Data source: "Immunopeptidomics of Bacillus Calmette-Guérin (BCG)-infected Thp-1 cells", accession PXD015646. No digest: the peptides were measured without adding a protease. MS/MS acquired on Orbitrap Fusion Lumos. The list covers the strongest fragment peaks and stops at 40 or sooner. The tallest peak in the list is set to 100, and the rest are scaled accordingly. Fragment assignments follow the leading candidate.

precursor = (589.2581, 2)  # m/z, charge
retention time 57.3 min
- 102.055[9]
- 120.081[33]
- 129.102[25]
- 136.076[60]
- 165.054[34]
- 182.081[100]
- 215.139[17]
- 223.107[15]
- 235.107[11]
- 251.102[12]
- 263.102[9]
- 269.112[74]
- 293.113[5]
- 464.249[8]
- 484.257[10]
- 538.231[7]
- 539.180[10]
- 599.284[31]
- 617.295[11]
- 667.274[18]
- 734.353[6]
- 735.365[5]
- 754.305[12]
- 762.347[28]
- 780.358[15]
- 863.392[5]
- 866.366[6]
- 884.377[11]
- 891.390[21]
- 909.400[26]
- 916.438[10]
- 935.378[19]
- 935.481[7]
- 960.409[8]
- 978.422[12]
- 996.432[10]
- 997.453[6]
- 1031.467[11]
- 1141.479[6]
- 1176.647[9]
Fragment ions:
182.081: y1
269.112: y2
935.378: y7
617.295: b5
780.358: b6
909.400: b7
996.432: b8
251.102: y2-H2O
484.257: b4-H2O
599.284: b5-H2O
762.347: b6-H2O
891.390: b7-H2O
978.422: b8-H2O
102.055: a1
215.139: a2
293.113: internal YE
538.231: internal KMDY
539.180: internal MDYE
136.076: imm. Y
Likeliest peptide: ELKMDYESY
ID confidence: 0.99
Modifications: none
Elemental formula: C52H76N10O19S
Calculated monoisotopic mass: 1176.5009 Da
Precursor error: +0.6 ppm
Bonds covered: 5 of 8
Protein match: Dynein axonemal intermediate chain 3 (DNAI3, Q8IWG1)
Measured neutral mass: 1176.502 Da
Stretches of unproven order: E1-L2, K3-D5
Looks chimeric with: FDNDYKTLY, 2+, precursor 589.77. Ions: b2 263.102, b7 884.377, y7 916.438, b8 997.453, y8 1031.467